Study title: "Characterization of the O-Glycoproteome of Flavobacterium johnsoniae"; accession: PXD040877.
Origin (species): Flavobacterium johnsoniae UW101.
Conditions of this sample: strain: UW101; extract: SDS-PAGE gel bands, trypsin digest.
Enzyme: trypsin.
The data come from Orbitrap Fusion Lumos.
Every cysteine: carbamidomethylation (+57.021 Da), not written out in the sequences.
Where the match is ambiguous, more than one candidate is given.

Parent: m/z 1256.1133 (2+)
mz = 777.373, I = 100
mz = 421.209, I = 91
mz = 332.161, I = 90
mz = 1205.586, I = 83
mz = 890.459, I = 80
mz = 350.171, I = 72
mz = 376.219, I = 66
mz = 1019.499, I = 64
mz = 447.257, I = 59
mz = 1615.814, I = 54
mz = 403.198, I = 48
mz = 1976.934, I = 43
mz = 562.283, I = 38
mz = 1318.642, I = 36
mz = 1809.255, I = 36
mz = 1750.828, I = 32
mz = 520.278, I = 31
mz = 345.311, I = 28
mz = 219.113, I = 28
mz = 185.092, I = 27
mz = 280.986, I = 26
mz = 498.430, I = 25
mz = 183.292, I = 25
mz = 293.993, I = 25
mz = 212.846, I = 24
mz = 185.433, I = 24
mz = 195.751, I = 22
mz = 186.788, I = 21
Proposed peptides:
1. TTFAVQNAGGVM[Oxidation]IWELSQDATGAK - probable, 90%
Mods: oxidation on M12; Formula: C109H171N29O37S; Calculated monoisotopic mass: 2510.2111 Da; Explained intensity: 68%; Protein: chitinase (Fjoh_4175, A5FC89); Protein's organism: Flavobacterium johnsoniae; Measured neutral mass: 2510.212 Da; Order taken from the database: T1-F3, Q6-I13, S17-Q18, T21-K24
Interpreted peaks:
m/z 185.092: b2-H2O
m/z 219.113: FA internal
m/z 332.161: b3-H2O
m/z 350.171: b3
m/z 376.219: y4
m/z 403.198: b4-H2O
m/z 421.209: b4
m/z 447.257: y5
m/z 520.278: b5
m/z 562.283: y6
m/z 777.373: y8
m/z 890.459: y9
m/z 1019.499: y10
m/z 1205.586: y11